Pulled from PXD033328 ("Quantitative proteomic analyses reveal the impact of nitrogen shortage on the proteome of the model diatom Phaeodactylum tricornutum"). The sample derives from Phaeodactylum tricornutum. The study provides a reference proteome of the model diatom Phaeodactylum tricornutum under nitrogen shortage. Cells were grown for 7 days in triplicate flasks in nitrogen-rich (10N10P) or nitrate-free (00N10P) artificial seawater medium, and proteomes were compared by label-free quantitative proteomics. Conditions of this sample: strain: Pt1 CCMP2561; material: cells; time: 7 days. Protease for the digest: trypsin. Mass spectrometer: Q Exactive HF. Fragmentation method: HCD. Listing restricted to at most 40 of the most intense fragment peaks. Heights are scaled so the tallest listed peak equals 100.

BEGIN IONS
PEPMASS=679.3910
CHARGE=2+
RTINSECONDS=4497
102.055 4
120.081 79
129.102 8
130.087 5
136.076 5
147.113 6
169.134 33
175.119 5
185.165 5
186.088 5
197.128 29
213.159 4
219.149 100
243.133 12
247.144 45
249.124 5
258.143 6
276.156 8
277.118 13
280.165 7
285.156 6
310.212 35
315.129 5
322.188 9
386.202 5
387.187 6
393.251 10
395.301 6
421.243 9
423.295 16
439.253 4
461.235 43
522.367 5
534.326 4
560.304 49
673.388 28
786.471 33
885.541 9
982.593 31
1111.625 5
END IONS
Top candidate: VFEPVLIVGQEK
Conf.: secure, 99%
Modifications: none; Molecular formula: C64H104N14O18; Precursor error: +1.6 ppm; Bond coverage: 9 of 11; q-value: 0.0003; Taxon: Phaeodactylum tricornutum; Stretches of unproven order: V1-F2, G9-Q10
Fragment ions: 102.055 is Imm-E, 120.081 is Imm-F, 129.102 is y1-H2O, 130.087 is y1-NH3, 147.113 is y1, 169.134 is PV-CO internal, 185.165 is VL-CO internal, 186.088 is GQ internal, 197.128 is PV internal, 213.159 is VL internal, 219.149 is a2, 247.144 is b2, 249.124 is FE-CO internal, 258.143 is y2-H2O, 276.156 is y2, 277.118 is FE internal, 285.156 is VGQ internal, 310.212 is PVL internal, 315.129 is GQE internal, 386.202 is y3-H2O, 387.187 is y3-NH3, 423.295 is PVLI internal, 439.253 is EPVL internal, 461.235 is y4, 522.367 is PVLIV internal, 560.304 is y5, 673.388 is y6, 786.471 is y7, 885.541 is y8, 982.593 is y9, 1111.625 is y10